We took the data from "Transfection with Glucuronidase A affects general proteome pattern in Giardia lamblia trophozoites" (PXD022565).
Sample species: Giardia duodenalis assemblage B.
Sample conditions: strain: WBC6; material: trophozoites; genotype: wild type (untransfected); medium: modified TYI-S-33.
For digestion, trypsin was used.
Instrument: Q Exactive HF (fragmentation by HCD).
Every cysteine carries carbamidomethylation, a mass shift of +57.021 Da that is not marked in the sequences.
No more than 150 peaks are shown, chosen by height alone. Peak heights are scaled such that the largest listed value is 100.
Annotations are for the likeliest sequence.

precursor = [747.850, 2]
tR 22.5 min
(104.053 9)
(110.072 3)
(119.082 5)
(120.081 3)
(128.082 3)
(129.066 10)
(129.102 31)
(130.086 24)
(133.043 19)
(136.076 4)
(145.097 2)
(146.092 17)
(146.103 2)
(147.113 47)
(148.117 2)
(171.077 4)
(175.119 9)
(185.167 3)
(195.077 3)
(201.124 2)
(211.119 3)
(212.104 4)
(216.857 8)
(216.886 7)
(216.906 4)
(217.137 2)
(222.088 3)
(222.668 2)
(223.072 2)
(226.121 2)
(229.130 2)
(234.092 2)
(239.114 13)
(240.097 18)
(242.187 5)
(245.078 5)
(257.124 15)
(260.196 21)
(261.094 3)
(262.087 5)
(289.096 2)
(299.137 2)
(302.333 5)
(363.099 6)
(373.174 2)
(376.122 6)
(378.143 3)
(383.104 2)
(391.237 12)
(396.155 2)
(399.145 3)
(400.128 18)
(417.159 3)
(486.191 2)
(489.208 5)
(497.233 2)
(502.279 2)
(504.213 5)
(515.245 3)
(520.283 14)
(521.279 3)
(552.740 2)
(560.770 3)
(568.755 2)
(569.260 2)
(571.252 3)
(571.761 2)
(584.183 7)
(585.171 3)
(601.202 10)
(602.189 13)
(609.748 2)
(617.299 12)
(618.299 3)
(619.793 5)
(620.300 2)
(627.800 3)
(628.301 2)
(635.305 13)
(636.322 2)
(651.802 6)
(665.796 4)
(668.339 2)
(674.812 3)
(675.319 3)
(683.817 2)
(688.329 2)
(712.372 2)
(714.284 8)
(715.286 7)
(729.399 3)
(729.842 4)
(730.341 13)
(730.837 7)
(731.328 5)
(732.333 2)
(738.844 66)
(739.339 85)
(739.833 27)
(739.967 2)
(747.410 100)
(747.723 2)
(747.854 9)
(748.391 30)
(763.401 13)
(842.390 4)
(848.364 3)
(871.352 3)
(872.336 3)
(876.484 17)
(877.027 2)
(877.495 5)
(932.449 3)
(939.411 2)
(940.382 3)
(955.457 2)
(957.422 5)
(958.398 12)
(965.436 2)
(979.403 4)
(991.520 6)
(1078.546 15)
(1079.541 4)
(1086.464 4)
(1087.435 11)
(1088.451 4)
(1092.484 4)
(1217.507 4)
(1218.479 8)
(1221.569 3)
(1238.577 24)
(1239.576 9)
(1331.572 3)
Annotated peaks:
104.053,imm M
129.102,y1-H2O
130.086,y1-NH3
133.043,imm C(cam)
147.113,y1
148.117,y1 M+1
229.130,a2
239.114,b2-H2O
240.097,b2-NH3
242.187,y2-H2O
245.078,internal-DE
257.124,b2
260.196,y2
289.096,internal-QC
363.099,internal-CSD
373.174,internal-KDE
391.237,y3
399.145,b3-H2O
400.128,b3-NH3
417.159,b3
504.213,internal-KDEM
520.283,y4
552.740,b9++
601.202,b5-H2O
602.189,b5-NH3
609.748,b10-NH3++
617.299,y5-H2O
618.299,y5-H2O M+1
619.793,y10++
620.300,y10++ M+1
635.305,y5
665.796,b11-H2O++
674.812,y11-H2O++
675.319,y11-H2O++ M+1
683.817,y11++
714.284,b6-H2O
715.286,b6-H2O M+1
738.844,precursor-H2O++
739.339,precursor-NH3++
747.854,precursor++
763.401,y6
842.390,b7-H2O
876.484,y7
877.495,y7 M+1
958.398,b8-NH3
991.520,y8
1078.546,y9
1079.541,y9 M+1
1086.464,b9-H2O
1087.435,b9-NH3
1217.507,b10-H2O
1218.479,b10-NH3
1238.577,y10
1239.576,y10 M+1
1331.572,b11-NH3
Ranking:
  QQCSDLKDEMIK (confidence 99%)
Modified residues: only the fixed ones; Calculated monoisotopic mass: 1493.6854 Da; Intensity explained: 60%; Bond coverage: 11 of 11; Measured neutral mass: 1493.685 Da; Residues whose order the peaks leave open: none